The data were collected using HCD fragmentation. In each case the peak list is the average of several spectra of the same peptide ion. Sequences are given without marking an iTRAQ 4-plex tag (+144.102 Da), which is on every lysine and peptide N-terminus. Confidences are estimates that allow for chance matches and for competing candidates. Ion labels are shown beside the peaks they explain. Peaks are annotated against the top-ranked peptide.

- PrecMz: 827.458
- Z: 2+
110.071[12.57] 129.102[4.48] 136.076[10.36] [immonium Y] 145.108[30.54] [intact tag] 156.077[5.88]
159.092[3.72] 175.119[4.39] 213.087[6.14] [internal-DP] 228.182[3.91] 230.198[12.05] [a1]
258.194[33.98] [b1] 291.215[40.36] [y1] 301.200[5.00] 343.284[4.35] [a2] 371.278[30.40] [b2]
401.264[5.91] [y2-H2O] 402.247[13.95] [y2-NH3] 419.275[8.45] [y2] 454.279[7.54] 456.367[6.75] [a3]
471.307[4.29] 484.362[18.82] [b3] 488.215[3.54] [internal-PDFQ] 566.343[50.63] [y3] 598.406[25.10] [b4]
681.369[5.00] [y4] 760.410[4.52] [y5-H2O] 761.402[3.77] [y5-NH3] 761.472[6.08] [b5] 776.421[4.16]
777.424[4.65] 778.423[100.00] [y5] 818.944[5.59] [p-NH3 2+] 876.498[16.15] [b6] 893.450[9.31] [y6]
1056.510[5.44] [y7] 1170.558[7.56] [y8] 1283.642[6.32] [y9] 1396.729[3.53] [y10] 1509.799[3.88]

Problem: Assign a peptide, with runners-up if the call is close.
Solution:
1. LILNYDPDFQK (0.99)

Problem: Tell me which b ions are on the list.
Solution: b1, b2, b3, b4, b5 and b6.

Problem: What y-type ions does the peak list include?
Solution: y1, y2, y3, y4, y5, y6, y7, y8, y9 and y10.